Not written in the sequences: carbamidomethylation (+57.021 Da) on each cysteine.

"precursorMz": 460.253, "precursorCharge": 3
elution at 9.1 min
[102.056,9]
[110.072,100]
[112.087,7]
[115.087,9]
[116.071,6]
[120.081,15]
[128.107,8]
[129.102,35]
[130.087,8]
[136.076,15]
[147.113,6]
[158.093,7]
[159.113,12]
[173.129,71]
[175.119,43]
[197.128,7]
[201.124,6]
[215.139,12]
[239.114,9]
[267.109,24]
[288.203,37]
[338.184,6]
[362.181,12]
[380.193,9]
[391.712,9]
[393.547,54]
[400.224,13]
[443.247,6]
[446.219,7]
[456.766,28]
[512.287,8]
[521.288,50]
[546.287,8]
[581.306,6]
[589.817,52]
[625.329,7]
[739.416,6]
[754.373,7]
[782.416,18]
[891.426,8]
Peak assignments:
mz,ion
175.119,y1 +R
288.203,y2 +L
546.287,y4 +EE
400.224,y6++ +PR
456.766,y7++ +I
521.288,y8++ +E
589.817,y9++ +H
393.547,y9+++
201.124,b2 +SI
338.184,b3 +H
158.093,y1-NH3
782.416,y6-NH3
391.712,y6-NH3++
512.287,y8-H2O++
581.306,y9-NH3++
173.129,a2
239.114,HE-CO internal
267.109,HE internal
362.181,IHE-H2O internal
380.193,IHE internal
625.329,PREEL internal
102.056,immonium E
110.072,immonium H
112.087,immonium R-NH3
Peptide call: SIHEIPREELR (near certain, 99%)
Molecular formula: C59H99N19O19 | Calculated mass: 1377.7365 Da | Explained intensity: 78% | Protein match: Nuclear receptor corepressor 2 (NCOR2, Q9Y618) | Position in protein: 1424-1434

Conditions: Source species: Homo sapiens. Experimental condition: strain: HUVEC (primary human umbilical vein endothelial cells); material: endothelial cells; treatment: interleukin 1-beta; extract: nuclear protein fraction; method: label-free DDA, Q Exactive. Peptides were generated by digestion with trypsin. Fragmentation technique: HCD.